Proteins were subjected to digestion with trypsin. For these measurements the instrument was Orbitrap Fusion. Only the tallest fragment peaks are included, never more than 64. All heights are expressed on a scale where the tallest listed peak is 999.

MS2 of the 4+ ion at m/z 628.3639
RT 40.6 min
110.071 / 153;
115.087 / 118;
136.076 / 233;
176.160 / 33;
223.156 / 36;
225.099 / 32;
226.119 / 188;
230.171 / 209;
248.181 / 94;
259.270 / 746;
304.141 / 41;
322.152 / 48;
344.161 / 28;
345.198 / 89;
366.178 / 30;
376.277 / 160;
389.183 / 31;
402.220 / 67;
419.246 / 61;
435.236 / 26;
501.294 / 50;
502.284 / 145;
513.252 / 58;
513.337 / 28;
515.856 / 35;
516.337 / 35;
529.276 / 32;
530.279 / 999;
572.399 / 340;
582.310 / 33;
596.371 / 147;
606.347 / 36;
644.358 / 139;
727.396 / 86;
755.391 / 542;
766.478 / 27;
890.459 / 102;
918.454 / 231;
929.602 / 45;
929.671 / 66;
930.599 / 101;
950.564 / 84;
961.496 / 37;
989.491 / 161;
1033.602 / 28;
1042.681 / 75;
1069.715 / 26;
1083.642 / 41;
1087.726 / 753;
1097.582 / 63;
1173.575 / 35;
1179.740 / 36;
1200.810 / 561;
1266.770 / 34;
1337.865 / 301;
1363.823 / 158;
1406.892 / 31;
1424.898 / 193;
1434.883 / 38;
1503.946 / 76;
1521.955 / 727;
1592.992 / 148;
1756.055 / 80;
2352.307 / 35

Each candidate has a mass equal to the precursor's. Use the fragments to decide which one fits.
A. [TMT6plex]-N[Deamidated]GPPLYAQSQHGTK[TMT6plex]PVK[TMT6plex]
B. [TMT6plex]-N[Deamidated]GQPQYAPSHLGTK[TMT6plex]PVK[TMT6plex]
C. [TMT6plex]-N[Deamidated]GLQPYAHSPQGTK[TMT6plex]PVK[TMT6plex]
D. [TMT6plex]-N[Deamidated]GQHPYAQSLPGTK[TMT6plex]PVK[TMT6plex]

B, i.e. [TMT6plex]-N[Deamidated]GQPQYAPSHLGTK[TMT6plex]PVK[TMT6plex].

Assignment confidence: confident, 99%
Annotated peaks: 530.279 -> b3; 1087.726 -> y6; 1521.955 -> y10; 1200.810 -> y7; 755.391 -> b5; 572.399 -> y3; 1337.865 -> y8; 136.076 -> Imm-Y; 918.454 -> b6; 230.171 -> intact tag; 1424.898 -> y9; 226.119 -> QP internal; 989.491 -> b7; 376.277 -> y1; 110.071 -> Imm-H; 1592.992 -> y11; 502.284 -> a3; 890.459 -> a6; 345.198 -> b1; 727.396 -> a5; 1756.055 -> y12; 1503.946 -> y10-H2O; 402.220 -> b2; 513.252 -> b3-NH3; 322.152 -> PSH internal; 304.141 -> PSH-H2O internal; 961.496 -> a7; 515.856 -> y5++; 516.337 -> GTK[TMT6plex] internal; 1173.575 -> b9; 225.099 -> SH internal; 1406.892 -> y9-H2O; 389.183 -> PQY internal; 1069.715 -> y6-H2O; 435.236 -> PSHL internal